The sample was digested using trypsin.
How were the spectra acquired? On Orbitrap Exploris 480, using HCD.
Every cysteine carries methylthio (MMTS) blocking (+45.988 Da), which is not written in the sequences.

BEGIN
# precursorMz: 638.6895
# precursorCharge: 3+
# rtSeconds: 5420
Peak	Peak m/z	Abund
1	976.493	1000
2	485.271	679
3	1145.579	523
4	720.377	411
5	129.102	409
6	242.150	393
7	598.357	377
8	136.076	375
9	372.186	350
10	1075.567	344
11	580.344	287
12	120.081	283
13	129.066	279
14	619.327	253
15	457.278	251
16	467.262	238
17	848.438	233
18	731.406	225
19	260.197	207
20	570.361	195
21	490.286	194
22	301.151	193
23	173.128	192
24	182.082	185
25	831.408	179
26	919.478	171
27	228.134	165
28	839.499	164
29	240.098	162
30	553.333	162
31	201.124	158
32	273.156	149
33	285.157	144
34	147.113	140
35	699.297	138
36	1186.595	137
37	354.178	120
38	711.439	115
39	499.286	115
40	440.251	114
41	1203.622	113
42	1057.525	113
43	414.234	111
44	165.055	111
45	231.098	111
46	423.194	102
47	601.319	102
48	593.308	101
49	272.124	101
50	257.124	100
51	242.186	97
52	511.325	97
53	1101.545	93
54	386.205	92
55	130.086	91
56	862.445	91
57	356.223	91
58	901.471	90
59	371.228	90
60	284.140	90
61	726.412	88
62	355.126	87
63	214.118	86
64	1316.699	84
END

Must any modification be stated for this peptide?
No, none to report.

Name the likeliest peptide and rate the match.
LSGGVAIIQVGAQTETELK (confident)

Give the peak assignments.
{"147.113": "y1", "260.197": "y2", "490.286": "y4", "619.327": "y5", "720.377": "y6", "848.438": "y7", "919.478": "y8", "976.493": "y9", "1075.567": "y10", "1203.622": "y11", "1316.699": "y12", "201.124": "b2", "414.234": "b5", "485.271": "b6", "598.357": "b7", "711.439": "b8", "839.499": "b9", "129.102": "y1-H2O", "130.086": "y1-NH3", "242.186": "y2-H2O", "371.228": "y3-H2O", "601.319": "y5-H2O", "831.408": "y7-NH3", "901.471": "y8-H2O", "1186.595": "y11-NH3", "593.308": "y11-H2O++", "467.262": "b6-H2O", "580.344": "b7-H2O", "173.128": "a2", "457.278": "a6", "570.361": "a7", "129.066": "int. GA", "214.118": "int. GGV", "228.134": "int. QV", "231.098": "int. TE", "242.150": "int. IQ", "257.124": "int. GAQ", "285.157": "int. QVG", "301.151": "int. AQT"}